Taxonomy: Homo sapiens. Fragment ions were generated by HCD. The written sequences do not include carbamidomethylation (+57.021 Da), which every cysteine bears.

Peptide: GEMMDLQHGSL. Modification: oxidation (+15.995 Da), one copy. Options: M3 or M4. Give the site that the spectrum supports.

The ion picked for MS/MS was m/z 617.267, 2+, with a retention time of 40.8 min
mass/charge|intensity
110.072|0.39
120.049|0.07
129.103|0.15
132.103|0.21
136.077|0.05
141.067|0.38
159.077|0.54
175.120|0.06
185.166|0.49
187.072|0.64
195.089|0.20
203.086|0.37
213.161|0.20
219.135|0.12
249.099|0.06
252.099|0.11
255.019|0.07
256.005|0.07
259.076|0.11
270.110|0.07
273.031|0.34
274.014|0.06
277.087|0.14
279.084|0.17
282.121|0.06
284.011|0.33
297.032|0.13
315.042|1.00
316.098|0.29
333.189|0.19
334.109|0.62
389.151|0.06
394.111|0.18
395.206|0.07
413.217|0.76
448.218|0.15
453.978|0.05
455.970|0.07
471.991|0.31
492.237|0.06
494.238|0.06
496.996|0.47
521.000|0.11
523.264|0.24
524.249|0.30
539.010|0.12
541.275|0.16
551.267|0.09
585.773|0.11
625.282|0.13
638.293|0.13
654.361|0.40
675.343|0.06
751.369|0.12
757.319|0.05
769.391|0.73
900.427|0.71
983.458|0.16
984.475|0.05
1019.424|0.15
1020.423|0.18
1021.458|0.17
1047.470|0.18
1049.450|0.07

site: M3 | peptide: GEM(ox)MDLQHGSL. The fragment evidence, b3 at 334.109 and y8 at 900.427, agrees with M3 but not with M4.

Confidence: 0.99
Labelled peaks: imm(H) = 110.072, y1 = 132.103, a2 = 159.077, b2 = 187.072, int HG = 195.089, y2 = 219.135, int EM(ox)-H2O = 259.076, b3-CH4SO = 270.110, int EM(ox) = 277.087, int M(ox)M = 279.084, int HGS = 282.121, b3-H2O = 316.098, b3 = 334.109, int M(ox)MD = 394.111, y4-H2O = 395.206, y4 = 413.217, int DLQH = 494.238, y5-H2O = 523.264, y5-NH3 = 524.249, y5 = 541.275, y6 = 654.361, b7-CH4SO = 757.319, y7 = 769.391, y8 = 900.427, y9 = 1047.470